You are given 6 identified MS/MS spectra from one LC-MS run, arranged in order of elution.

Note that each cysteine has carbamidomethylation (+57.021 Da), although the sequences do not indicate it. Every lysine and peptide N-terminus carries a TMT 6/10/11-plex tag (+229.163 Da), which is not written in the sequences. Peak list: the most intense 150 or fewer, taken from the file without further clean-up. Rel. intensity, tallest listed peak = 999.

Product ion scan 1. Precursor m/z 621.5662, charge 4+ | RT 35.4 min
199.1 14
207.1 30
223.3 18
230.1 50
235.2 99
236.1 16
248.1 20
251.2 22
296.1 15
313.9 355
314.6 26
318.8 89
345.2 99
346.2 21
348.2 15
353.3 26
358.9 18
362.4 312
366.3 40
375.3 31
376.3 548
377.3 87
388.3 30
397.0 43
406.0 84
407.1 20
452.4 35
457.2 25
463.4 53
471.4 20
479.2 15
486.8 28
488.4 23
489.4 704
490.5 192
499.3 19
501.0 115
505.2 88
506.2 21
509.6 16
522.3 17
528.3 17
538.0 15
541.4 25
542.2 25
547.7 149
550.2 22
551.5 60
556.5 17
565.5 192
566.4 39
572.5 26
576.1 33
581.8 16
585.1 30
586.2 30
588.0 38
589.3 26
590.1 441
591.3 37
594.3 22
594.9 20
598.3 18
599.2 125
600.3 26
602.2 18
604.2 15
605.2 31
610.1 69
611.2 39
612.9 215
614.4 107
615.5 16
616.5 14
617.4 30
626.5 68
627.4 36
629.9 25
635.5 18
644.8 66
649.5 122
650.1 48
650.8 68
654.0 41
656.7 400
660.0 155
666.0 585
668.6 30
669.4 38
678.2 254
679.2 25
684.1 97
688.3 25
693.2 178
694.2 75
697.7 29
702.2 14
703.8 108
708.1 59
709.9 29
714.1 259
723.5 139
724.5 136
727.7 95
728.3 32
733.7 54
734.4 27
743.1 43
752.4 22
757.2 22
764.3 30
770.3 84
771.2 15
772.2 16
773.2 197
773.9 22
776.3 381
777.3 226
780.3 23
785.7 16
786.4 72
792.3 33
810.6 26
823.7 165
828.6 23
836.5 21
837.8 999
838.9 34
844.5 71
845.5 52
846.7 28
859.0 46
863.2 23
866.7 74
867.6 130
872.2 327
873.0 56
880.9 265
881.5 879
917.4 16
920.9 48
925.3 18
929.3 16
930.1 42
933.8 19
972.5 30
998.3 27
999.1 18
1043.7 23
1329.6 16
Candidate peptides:
- DCLPEREPASCESPHLK (0.99)
Peak annotations: 837.8 b12 2+; 489.4 y2; 666.0 b15 3+; 376.3 y1; 313.9 y3 2+; 362.4 y4 2+; 880.9 b13 2+; 714.1 y16 3+; 678.2 y10 2+; 773.2 b11 2+; 565.5 b7 2+; 490.5 y2 13C; 693.2 b10 2+; 547.7 y12 3+; 723.5 y4; 649.5 b9 2+; 501.0 b6 2+; 345.2 b1; 684.1 b10-H2O 2+; 505.2 b2; 377.3 y1 13C; 406.0 y5 2+; 844.5 b5; 626.5 y3; 627.4 y3 13C; 810.6 y5; 506.2 b2 13C

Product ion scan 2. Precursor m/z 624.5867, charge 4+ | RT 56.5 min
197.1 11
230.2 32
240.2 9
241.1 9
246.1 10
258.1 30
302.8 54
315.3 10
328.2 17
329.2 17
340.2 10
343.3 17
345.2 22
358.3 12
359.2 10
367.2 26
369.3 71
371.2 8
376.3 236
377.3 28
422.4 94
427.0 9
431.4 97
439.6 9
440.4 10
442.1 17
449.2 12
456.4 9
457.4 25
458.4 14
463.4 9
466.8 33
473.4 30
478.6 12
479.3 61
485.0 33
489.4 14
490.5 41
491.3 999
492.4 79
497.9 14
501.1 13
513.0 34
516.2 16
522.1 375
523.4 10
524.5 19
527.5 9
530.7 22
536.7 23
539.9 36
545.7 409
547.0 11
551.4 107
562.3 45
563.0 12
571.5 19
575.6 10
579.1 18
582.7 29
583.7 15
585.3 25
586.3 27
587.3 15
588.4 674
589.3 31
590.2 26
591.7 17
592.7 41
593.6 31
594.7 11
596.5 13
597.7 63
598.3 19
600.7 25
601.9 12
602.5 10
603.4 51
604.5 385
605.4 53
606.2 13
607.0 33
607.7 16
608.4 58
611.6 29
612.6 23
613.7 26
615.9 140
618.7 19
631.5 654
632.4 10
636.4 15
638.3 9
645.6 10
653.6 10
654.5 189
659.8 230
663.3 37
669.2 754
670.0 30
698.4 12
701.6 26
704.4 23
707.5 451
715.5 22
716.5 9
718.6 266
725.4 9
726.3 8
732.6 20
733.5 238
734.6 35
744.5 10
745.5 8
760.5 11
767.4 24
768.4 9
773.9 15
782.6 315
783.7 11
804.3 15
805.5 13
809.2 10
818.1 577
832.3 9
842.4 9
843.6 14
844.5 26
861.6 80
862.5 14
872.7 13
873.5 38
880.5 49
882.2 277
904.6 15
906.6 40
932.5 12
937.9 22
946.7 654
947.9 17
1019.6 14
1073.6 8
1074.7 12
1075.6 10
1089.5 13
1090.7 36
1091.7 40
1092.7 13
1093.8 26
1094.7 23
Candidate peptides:
- DHENRLEALQQAQEIDK (0.99)
Peak annotations: 491.3 y2; 669.2 b15 3+; 588.4 b13 3+; 631.5 b14 3+; 946.7 b14 2+; 818.1 b12 2+; 707.5 b16 3+; 545.7 b12 3+; 604.5 y3; 522.1 b11 3+; 782.6 b11 2+; 882.2 b13 2+; 718.6 b10 2+; 733.5 y4; 376.3 y1; 654.5 b9 2+; 431.4 y5 2+; 861.6 y5; 492.4 y2 13C; 302.8 y3 2+; 605.4 y3 13C; 734.6 y4 13C; 466.8 y6 2+; 473.4 y2-H2O; 377.3 y1 13C; 844.5 y5-NH3; 715.5 y4-H2O; 345.2 b1; 862.5 y5 13C; 716.5 y4-H2O 13C

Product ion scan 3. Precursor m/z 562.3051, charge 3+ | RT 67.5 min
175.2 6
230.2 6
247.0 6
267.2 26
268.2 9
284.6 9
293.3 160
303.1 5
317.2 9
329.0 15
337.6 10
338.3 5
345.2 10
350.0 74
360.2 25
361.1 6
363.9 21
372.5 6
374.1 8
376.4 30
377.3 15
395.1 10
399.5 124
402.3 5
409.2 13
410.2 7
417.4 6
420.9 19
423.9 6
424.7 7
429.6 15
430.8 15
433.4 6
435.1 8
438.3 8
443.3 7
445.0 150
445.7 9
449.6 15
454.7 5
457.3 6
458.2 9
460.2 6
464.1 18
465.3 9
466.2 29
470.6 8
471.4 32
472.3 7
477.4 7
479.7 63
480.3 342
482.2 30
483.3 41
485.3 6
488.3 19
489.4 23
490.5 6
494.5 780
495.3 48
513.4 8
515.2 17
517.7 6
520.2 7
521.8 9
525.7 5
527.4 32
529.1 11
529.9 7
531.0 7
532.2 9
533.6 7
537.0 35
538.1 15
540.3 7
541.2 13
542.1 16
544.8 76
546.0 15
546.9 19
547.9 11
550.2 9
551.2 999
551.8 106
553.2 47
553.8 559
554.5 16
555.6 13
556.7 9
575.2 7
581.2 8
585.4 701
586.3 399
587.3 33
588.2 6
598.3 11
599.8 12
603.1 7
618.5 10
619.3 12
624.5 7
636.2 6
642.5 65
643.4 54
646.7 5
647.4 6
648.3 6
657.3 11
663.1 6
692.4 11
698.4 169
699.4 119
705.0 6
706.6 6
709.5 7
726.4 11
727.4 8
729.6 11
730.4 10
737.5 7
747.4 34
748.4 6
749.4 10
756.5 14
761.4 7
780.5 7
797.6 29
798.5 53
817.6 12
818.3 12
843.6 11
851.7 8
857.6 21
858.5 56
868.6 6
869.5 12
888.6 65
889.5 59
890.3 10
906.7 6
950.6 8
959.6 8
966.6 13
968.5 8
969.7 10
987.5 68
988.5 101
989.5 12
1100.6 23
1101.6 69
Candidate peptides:
- QIDACAVIPQGQR (0.99)
Peak annotations: 551.2 b8 2+; 494.5 b7 2+; 585.4 y5; 698.4 y6; 293.3 y5 2+; 445.0 b6 2+; 399.5 y7 2+; 350.0 y6 2+; 987.5 b7; 888.6 b6; 471.4 b2; 797.6 y7; 360.2 y3; 1100.6 b8; 472.3 b2 13C; 361.1 y3 13C

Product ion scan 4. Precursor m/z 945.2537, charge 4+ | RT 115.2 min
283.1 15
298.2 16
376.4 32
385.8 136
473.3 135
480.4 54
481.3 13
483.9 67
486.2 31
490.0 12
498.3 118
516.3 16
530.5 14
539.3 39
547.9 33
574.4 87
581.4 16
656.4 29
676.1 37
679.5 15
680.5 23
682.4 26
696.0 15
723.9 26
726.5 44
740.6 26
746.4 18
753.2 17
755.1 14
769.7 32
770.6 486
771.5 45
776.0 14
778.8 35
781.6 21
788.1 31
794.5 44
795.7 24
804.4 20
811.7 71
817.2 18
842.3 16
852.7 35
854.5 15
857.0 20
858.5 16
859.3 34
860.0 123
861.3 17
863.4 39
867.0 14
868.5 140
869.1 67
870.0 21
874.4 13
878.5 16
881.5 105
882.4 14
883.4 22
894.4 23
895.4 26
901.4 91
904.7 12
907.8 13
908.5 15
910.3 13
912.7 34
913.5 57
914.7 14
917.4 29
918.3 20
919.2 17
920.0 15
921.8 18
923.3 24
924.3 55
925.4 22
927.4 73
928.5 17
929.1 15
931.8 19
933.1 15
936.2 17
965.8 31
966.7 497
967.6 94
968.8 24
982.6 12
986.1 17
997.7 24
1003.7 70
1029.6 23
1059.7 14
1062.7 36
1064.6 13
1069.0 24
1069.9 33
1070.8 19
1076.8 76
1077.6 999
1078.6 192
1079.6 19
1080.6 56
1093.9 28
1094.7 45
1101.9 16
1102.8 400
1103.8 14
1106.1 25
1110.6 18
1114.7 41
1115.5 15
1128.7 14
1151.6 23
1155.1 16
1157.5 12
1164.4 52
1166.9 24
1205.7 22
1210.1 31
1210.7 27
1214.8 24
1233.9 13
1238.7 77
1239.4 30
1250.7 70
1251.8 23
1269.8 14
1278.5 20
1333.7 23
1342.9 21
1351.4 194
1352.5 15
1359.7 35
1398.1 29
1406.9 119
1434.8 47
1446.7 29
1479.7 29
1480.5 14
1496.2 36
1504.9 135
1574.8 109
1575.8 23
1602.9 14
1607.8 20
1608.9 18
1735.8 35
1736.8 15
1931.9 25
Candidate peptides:
- ATNYDSPVPGQSQPNGQSVAVTGAQQPVPVTPK (0.99)
Peak annotations: 1077.6 b8; 966.7 y7; 770.6 y5; 1102.8 y20 2+; 1351.4 y25 2+; 1078.6 b8 13C; 385.8 y5 2+; 1504.9 b28 2+; 473.3 y2; 1406.9 b26 2+; 498.3 b3-H2O; 1574.8 b13; 881.5 b6; 967.6 y7 13C; 574.4 y3; 1076.8 y8-H2O; 483.9 y7 2+; 1094.7 y8; 771.5 y5 13C; 794.5 b5; 726.5 y12 2+; 1114.7 b20 2+; 1359.7 b11; 547.9 y8 2+; 376.4 y1; 1210.1 y22 2+; 1446.7 b12; 1166.9 y21 2+; 795.7 b5 13C; 1029.6 b18 2+; 1575.8 b13 13C; 882.4 b6 13C

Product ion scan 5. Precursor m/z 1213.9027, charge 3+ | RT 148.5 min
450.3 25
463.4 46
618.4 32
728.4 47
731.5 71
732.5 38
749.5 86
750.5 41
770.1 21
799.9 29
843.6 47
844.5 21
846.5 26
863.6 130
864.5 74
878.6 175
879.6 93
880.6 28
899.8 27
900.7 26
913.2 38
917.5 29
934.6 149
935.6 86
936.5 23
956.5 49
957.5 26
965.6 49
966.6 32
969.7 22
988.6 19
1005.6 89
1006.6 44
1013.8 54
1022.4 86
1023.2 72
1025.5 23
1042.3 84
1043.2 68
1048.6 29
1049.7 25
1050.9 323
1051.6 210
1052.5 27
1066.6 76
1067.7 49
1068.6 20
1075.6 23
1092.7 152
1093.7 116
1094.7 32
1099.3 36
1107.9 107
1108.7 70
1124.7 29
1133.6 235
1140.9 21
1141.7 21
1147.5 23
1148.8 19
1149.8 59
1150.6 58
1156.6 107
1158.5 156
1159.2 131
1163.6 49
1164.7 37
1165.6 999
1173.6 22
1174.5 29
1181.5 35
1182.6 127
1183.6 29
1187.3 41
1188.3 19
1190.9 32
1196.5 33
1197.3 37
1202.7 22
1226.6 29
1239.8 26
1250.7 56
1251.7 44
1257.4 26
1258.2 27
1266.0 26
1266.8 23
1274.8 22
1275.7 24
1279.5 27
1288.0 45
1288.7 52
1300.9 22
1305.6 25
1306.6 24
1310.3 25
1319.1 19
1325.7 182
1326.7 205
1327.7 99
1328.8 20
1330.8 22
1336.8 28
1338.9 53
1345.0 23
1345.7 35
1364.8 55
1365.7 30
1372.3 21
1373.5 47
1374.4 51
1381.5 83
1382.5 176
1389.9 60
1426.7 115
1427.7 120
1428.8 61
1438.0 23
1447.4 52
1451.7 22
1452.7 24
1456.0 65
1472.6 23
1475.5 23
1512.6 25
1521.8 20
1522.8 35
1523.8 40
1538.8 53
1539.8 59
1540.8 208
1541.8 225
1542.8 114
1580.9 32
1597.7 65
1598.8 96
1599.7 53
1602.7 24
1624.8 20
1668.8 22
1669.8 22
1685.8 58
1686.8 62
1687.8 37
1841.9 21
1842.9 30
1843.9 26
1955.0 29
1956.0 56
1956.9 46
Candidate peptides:
- GSDELFSTCVTNGPFIM[+15.9949]SSNSASAANGNDSK (0.99)
Peak annotations: 1050.9 y19 2+; 1541.8 b12 13C; 1051.6 b17 2+; 1540.8 b12; 1325.7 b10; 878.6 b6; 1158.5 y21 2+; 1092.7 y9; 934.6 y7; 863.6 y6; 1427.7 b11 13C; 1093.7 y9 13C; 1426.7 b11; 1107.9 y20 2+; 879.6 b6 13C; 1005.6 y8; 935.6 y7 13C; 1022.4 y18 2+; 749.5 y5; 1066.6 b8; 864.5 y6 13C; 1597.7 b13; 1686.8 y15 13C; 1539.8 y14 13C; 1685.8 y15; 1250.7 y11; 1364.8 y12; 1538.8 y14; 1067.7 b8 13C; 1163.6 y10; 965.6 b7; 463.4 y2; 1006.6 y8 13C; 1251.7 y11 13C; 750.5 y5 13C; 1164.7 y10 13C; 618.4 b4; 966.6 b7 13C; 1365.7 y12 13C; 1842.9 b15 13C; 917.5 y7-NH3; 1226.6 b9; 1955.0 b16; 1048.6 b8-H2O; 846.5 y6-NH3; 1452.7 y13 13C; 1075.6 y9-NH3; 1451.7 y13; 1841.9 b15

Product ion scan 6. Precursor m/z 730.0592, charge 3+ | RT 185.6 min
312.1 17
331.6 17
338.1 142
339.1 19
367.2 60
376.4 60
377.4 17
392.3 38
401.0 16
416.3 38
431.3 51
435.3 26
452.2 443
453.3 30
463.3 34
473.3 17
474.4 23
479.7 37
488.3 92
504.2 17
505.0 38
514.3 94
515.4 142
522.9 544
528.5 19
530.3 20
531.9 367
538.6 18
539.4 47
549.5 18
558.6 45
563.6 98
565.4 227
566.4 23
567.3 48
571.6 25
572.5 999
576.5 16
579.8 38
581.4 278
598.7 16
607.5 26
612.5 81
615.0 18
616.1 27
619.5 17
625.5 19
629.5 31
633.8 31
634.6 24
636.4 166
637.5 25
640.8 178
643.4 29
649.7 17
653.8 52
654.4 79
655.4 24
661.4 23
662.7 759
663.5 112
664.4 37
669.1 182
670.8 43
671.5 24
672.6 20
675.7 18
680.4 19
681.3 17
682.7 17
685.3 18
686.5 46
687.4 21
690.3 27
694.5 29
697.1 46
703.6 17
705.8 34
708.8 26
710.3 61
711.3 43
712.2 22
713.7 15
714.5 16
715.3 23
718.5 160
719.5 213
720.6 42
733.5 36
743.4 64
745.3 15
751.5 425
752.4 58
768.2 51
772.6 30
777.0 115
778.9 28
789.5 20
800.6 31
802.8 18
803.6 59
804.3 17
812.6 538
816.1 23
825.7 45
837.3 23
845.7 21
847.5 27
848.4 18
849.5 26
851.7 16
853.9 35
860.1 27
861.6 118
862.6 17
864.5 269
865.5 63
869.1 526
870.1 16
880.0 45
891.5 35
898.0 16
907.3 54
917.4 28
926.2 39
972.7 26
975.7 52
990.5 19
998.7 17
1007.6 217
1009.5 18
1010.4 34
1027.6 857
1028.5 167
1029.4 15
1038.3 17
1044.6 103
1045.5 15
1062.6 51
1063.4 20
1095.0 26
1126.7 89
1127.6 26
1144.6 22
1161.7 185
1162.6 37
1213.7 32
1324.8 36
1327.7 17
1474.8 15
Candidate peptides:
- SVVFAQNSVYLDALNYR (0.99)
Peak annotations: 572.5 b9-H2O 2+; 1027.6 y8; 662.7 b10 2+; 522.9 b8-H2O 2+; 812.6 b13 2+; 869.1 b14 2+; 452.2 y3; 751.5 y6; 531.9 b8 2+; 581.4 b9 2+; 864.5 y7; 565.4 y4; 1007.6 b16 2+; 719.5 b11 2+ or y12-H2O 2+; 1161.7 b9; 1028.5 y8 13C; 636.4 y5; 338.1 y2; 515.4 b3; 861.6 b6; 777.0 b12 2+; 1044.6 b8-H2O; 514.3 y8 2+; 488.3 b7 2+; 1126.7 y9; 865.5 y7 13C; 752.4 y6 13C; 975.7 b7; 1062.6 b8; 416.3 b2; 1162.6 b9 13C; 733.5 b5; 1324.8 b10; 1213.7 y10; 453.3 y3 13C; 847.5 y7-NH3; 607.5 y10 2+; 1127.6 y9 13C; 435.3 y3-NH3; 637.5 y5 13C; 566.4 y4 13C; 1063.4 b8 13C; 848.4 y7-NH3 13C; 862.6 b6 13C; 1045.5 b8-H2O 13C

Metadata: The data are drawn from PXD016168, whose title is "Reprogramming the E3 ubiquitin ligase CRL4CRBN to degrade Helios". Species: Homo sapiens. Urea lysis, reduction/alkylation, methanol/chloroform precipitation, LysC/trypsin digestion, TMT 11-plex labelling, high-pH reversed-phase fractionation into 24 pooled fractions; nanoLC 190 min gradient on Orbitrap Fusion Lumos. The protein sample was treated with trypsin for digestion. MS2 spectra: CID, acquired on Orbitrap Fusion Lumos. Expect fragment mass errors of up to 0.5 m/z.